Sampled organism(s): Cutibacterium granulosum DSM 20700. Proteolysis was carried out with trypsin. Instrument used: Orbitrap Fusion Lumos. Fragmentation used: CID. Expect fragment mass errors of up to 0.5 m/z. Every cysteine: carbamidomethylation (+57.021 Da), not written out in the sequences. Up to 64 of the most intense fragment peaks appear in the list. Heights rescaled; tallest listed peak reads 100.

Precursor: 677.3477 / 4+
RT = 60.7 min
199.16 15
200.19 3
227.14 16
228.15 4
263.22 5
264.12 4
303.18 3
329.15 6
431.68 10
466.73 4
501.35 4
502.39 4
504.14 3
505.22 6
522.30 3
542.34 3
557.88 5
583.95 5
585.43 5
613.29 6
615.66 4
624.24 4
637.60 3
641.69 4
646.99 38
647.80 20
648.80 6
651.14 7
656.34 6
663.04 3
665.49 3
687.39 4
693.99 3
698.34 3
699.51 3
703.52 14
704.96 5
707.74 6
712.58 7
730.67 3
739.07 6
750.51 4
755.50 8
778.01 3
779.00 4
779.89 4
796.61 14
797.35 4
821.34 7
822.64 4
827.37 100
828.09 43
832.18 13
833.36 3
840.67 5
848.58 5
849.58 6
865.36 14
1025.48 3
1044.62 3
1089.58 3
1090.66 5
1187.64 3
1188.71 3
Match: LIGSFLHGSMAN(+0.98)ALPMALGAQASHPGR as its M+1 isotope (90%)
Mods: deamidation on N12; Elemental formula: C118H189N35O34S2; Matched intensity: 46%; Precursor neutral mass: 2705.362 Da (M+1 peak)
Interpreted peaks:
- 199.16: a2
- 227.14: b2
- 329.15: y3
- 431.68: y13^3
- 624.24: y6
- 646.99: y13^2
- 703.52: y14^2
- 739.07: y15^2
- 750.51: b7-H2O
- 796.61: y16^2
- 827.37: y25^3
- 832.18: y17^2
- 1025.48: b10-H2O